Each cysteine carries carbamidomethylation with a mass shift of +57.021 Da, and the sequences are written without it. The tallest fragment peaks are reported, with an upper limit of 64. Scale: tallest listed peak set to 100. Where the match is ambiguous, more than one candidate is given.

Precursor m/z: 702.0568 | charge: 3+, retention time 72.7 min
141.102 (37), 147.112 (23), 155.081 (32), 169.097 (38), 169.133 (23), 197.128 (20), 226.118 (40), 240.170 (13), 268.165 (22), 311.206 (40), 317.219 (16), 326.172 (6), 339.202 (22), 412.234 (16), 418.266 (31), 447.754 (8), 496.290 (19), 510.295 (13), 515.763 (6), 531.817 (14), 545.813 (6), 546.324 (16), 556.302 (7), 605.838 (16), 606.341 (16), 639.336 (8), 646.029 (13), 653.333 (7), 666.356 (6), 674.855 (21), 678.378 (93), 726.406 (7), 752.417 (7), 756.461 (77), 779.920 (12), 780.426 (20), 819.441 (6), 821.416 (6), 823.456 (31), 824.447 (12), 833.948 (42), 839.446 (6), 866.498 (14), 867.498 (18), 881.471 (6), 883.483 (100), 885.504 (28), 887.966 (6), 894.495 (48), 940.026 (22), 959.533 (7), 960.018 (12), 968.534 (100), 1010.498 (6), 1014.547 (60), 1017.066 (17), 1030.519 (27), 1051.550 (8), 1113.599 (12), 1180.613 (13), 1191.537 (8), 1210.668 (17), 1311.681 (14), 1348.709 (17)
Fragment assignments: [(141.102, "a2"), (147.112, "y1"), (155.081, "int PG"), (169.097, "b2"), (169.133, "int PV-28"), (197.128, "int PV"), (226.118, "b3"), (268.165, "int PGI"), (311.206, "a4"), (317.219, "y3"), (326.172, "int PVE"), (339.202, "b4"), (418.266, "y4"), (447.754, "b8(2+)"), (545.813, "b10(2+)"), (546.324, "y5"), (556.302, "int VYRH"), (605.838, "y11(2+)"), (606.341, "y11(2+) 13C"), (646.029, "y17(3+)"), (674.855, "b12(2+)"), (678.378, "y18(3+)"), (752.417, "y13(2+)"), (756.461, "y7"), (779.920, "b14(2+)"), (780.426, "b14(2+) 13C"), (833.948, "y14(2+)"), (866.498, "a8"), (867.498, "y8-18"), (883.483, "y15(2+)"), (885.504, "y8"), (894.495, "b8"), (940.026, "y16(2+)"), (959.533, "y17-18(2+)"), (960.018, "y17-17(2+)"), (968.534, "y17(2+)"), (1014.547, "y9"), (1017.066, "y18(2+)"), (1210.668, "y11"), (1348.709, "b12")]
Putative IDs:
#1 APGIVYRHPVEEPLQTGIK - 99%
Precursor mass error: +0.4 ppm
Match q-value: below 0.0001
Protein: ATP synthase subunit alpha (atpA, Q6MGM5)
Species: Bdellovibrio bacteriovorus
Measured neutral mass: 2103.149 Da
Order not shown by the fragments: R7-H8, P9-V10, P13-L14, G17-I18

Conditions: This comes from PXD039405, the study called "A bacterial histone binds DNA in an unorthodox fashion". The sample: organism: Bdellovibrio bacteriovorus; material: cells; extract: whole cell extract; method: Q Exactive, HCD, 120 min gradient. Digest: trypsin. Fragmentation technique: HCD.